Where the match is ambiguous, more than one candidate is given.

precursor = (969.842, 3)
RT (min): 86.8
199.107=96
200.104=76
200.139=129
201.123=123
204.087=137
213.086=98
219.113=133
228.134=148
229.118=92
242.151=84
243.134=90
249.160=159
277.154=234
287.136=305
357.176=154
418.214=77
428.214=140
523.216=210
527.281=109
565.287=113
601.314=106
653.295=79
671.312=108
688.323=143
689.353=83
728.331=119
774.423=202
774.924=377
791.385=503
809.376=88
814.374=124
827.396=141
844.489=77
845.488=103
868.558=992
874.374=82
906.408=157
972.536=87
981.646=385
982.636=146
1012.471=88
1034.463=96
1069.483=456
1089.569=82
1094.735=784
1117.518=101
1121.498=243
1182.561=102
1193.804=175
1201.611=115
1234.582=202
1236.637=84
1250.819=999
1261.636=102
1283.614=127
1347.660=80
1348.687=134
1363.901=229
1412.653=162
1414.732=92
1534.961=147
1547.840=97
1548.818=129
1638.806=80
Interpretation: AFAQISAVLAPTVSGFLLSQDPEFGWR - high
Molecular formula: C136H203N33O38
Calculated mass: 2906.4967 Da
Intensity explained: 17%
Backbone bonds with an ion: 12 of 26
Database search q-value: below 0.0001
Neutral mass: 2906.504 Da
Annotated peaks:
199.107=96 unassigned
200.104=76 unassigned
200.139=129 unassigned
201.123=123 unassigned
204.087=137 unassigned
213.086=98 unassigned
219.113=133 b2+
228.134=148 unassigned
229.118=92 unassigned
242.151=84 unassigned
243.134=90 unassigned
249.160=159 unassigned
277.154=234 unassigned
287.136=305 unassigned
357.176=154 unassigned
418.214=77 b4+
428.214=140 unassigned
523.216=210 unassigned
527.281=109 unassigned
565.287=113 y4+
601.314=106 unassigned
653.295=79 unassigned
671.312=108 unassigned
688.323=143 unassigned
689.353=83 b7+
728.331=119 unassigned
774.423=202 unassigned
774.924=377 unassigned
791.385=503 y6+
809.376=88 unassigned
814.374=124 unassigned
827.396=141 unassigned
844.489=77 unassigned
845.488=103 unassigned
868.558=992 unassigned
874.374=82 unassigned
906.408=157 y7+
972.536=87 b10+
981.646=385 unassigned
982.636=146 unassigned
1012.471=88 unassigned
1034.463=96 y8+
1069.483=456 unassigned
1089.569=82 unassigned
1094.735=784 unassigned
1117.518=101 unassigned
1121.498=243 y9+
1182.561=102 unassigned
1193.804=175 unassigned
1201.611=115 unassigned
1234.582=202 y10+
1236.637=84 y23-H2O++
1250.819=999 unassigned
1261.636=102 unassigned
1283.614=127 unassigned
1347.660=80 y11+
1348.687=134 unassigned
1363.901=229 unassigned
1412.653=162 unassigned
1414.732=92 unassigned
1534.961=147 unassigned
1547.840=97 unassigned
1548.818=129 unassigned
1638.806=80 y14+

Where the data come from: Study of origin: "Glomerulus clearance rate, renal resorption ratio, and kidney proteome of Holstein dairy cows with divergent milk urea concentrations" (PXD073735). The specimen is from Bos taurus. Sample details: strain: German Holstein; material: kidney cortex and medulla; medium: total mixed ration, 15% crude protein. Digestion of the proteins employed trypsin. Spectra were acquired on Q Exactive HF.